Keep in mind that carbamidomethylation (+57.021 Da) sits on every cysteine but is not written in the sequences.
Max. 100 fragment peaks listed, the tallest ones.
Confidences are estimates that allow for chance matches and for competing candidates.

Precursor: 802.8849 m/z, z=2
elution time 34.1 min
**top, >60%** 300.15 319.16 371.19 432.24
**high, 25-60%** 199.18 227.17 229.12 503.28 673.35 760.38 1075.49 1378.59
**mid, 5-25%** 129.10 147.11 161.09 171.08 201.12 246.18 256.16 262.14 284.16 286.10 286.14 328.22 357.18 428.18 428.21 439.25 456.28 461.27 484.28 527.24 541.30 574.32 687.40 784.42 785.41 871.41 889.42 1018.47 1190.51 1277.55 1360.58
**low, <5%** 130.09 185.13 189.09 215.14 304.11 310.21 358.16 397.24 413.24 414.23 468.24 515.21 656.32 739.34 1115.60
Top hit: LLTSDGEESPDSQVK
Match probability: 0.99
Other possibilities: none
Elemental formula: C66H109N17O29
Bonds covered: 11 of 14
Protein's organism: Homo sapiens
Observed mass: 1603.755 Da
Residues the ladder does not order: P10-D11, S12-Q13
Peak labels: a2 (199.18) | y6 (673.35) | y7 (760.38) | y10 (1075.49) | b2 (227.17) | y13 (1378.59) | y12 (1277.55) | y8 (889.42) | y11 (1190.51) | y4 (461.27) | y1 (147.11) | y1-H2O (129.10) | b3 (328.22) | PDSQ internal (428.18) | y2 (246.18) | TSD-H2O internal (286.10) | PDSQV internal (527.24) | y8-H2O (871.41) | y9 (1018.47) | y13-H2O (1360.58) | y1-NH3 (130.09) | TSD internal (304.11) | b4-H2O (397.24) | b3-H2O (310.21) | y6-NH3 (656.32)

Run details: The sample under study is from Homo sapiens. Sample details: clinical group: histologically normal; time: adult; material: B cells; extract: basic reversed-phase peptide fractionation; method: basic reversed-phase fractionation, LTQ Orbitrap Elite; fraction: 21. Fragmentation | HCD.